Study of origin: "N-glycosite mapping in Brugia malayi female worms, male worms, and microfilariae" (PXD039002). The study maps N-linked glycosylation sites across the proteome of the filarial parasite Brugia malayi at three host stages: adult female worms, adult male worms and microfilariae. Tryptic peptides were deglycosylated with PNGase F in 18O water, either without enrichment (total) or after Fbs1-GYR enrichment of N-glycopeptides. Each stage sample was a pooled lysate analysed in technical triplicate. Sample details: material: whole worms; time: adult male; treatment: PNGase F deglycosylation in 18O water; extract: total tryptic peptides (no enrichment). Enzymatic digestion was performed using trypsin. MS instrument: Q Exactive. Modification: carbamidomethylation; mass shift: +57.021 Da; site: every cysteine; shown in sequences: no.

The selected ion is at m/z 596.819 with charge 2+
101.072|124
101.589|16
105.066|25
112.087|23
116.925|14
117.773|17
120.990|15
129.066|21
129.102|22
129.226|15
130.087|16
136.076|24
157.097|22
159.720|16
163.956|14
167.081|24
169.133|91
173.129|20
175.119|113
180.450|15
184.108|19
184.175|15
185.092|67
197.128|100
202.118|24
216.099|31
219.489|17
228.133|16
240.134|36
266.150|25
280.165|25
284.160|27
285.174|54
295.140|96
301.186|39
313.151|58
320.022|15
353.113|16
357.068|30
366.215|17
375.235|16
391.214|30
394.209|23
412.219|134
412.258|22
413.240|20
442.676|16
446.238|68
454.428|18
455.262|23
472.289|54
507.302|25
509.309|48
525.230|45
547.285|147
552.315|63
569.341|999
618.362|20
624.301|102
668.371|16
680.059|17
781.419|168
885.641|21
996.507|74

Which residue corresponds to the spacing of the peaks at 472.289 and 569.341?
Gap of 97.052 observed, consistent with residue mass 97.053 for proline (P).

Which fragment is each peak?
m/z 175.119: y(1) +R
m/z 375.235: y(3) +TV
m/z 472.289: y(4) +P
m/z 569.341: y(5) +P
m/z 285.174: y(5)^2
m/z 781.419: y(7) +PD
m/z 391.214: y(7)^2
m/z 996.507: y(9) +SQ
m/z 547.285: y(10)^2 +P
m/z 197.128: b(2) +VP
m/z 284.160: b(3) +S
m/z 412.219: b(4) +Q
m/z 624.301: b(6) +PD
m/z 455.262: y(4)-17
m/z 552.315: y(5)-17
m/z 446.238: y(8)-18^2
m/z 266.150: b(3)-18
m/z 394.209: b(4)-18
m/z 169.133: a(2)
m/z 157.097: PS-28 internal
m/z 167.081: PS-18 internal
m/z 185.092: PS internal
m/z 216.099: SQ internal
m/z 295.140: PSQ-18 internal
m/z 313.151: PSQ internal
m/z 525.230: PSQPD internal
m/z 101.072: Imm-Q
m/z 112.087: Imm-R-17

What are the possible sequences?
1. VPSQPDPPTVR | 99%

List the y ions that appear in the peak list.
y1, y3, y4, y5, y7, y9 and y10.

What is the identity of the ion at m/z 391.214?
The peak at m/z 391.214 is assigned to y(7)^2, which represents the last 7 residues (PDPPTVR), charge 2+.